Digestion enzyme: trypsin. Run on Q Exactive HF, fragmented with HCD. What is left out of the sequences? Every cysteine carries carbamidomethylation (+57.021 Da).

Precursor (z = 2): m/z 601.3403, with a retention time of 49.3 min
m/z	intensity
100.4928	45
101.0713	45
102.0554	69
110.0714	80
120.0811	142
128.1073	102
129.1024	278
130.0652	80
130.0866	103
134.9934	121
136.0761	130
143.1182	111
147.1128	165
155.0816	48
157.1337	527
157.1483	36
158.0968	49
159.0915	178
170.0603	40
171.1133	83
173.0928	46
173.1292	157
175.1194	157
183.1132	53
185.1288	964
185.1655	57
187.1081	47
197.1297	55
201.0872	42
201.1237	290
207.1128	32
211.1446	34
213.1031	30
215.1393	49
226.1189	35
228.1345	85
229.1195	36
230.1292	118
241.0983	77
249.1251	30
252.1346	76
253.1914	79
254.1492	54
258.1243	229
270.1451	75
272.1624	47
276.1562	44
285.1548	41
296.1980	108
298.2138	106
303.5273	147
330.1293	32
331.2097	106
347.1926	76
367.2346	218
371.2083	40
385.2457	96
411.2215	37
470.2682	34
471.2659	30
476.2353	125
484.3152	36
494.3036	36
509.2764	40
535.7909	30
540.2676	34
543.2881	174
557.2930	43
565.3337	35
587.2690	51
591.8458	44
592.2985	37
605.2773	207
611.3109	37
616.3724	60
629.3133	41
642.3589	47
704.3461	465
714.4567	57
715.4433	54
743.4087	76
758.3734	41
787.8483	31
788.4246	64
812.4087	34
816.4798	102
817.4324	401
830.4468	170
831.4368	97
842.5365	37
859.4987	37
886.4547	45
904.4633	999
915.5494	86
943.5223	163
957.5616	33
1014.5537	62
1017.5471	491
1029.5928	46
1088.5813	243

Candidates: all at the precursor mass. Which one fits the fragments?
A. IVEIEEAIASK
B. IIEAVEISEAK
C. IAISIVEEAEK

The answer is IAISIVEEAEK, option C. Ion matches (b and y): 2 for A, 3 for B and 14 for C.

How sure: 0.99
Ion assignments: {"Imm-E": 102.06, "y1-18": 129.10, "y1-17": 130.09, "y1": 147.11, "a2": 157.13, "internal-EA-28": 173.09, "internal-IS-28": 173.13, "internal-IS-18": 183.11, "b2": 185.13, "internal-EA": 201.09, "internal-IS": 201.12, "internal-VE": 229.12, "internal-AIS-18": 254.15, "internal-AIS": 272.16, "y2": 276.16, "b3": 298.21, "internal-EEA": 330.13, "y3": 347.19, "b4-18": 367.23, "b4": 385.25, "y4": 476.24, "y9^2": 509.28, "y10-18^2": 535.79, "y5-18": 587.27, "y5": 605.28, "y6": 704.35, "y7": 817.43, "y8-18": 886.45, "y8": 904.46, "y9": 1017.55, "y10": 1088.58}